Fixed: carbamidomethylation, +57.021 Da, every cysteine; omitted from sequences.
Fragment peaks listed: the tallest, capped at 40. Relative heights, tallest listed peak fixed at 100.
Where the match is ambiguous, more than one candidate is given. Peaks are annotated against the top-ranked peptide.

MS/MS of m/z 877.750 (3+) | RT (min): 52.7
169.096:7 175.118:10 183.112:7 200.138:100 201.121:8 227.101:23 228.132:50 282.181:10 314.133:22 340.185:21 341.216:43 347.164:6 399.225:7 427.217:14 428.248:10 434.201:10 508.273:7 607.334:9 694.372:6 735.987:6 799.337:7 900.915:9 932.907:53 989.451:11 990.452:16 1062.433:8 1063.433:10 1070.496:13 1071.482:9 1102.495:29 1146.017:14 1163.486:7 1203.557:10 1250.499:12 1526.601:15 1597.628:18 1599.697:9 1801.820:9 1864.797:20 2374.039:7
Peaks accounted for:
- y1, 175.118
- y3, 347.164
- y4, 434.201
- y10, 1062.433
- y11, 1163.486
- y12, 1250.499
- y14, 1526.601
- y15, 1597.628
- y15++, 799.337
- y18, 1864.797
- y18++, 932.907
- y19++, 989.451
- y21++, 1102.495
- y22++, 1146.017
- b2, 228.132
- b3, 341.216
- b4, 428.248
- y21-CH4SO++, 1070.496
- b5-NH3, 508.273
- a2, 200.138
- PA internal, 169.096
- LS-H2O internal, 183.112
- LS internal, 201.121
- PE internal, 227.101
- LPA internal, 282.181
- SPE internal, 314.133
- PEL internal, 340.185
- LSPE internal, 427.217
- y10 13C, 1063.433
Ranked matches:
#1 NLLSPELPAVAEFSTGETM(+15.99)GHSGDR: 99%
Modifications: oxidation on M19; Molecular formula: C111H175N31O41S; Theoretical neutral mass: 2630.2282 Da; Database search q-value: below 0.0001; Protein match: Probable 3-ketoacyl-CoA thiolase (hadb-1, P34255); Observed mass: 2630.228 Da; Order not shown by the fragments: N1-L2, P5-E6, P8-V10, E12-F13, G16-H21, G23-D24

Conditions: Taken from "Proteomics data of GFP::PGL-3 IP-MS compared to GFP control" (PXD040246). The sample was obtained from Caenorhabditis elegans. Sample details: material: embryos; treatment: heat stress (26 °C); extract: GFP-Trap immunoprecipitation. The proteins were cleaved with trypsin. Mass spectrometer: Orbitrap Exploris 480. Fragmentation method: HCD.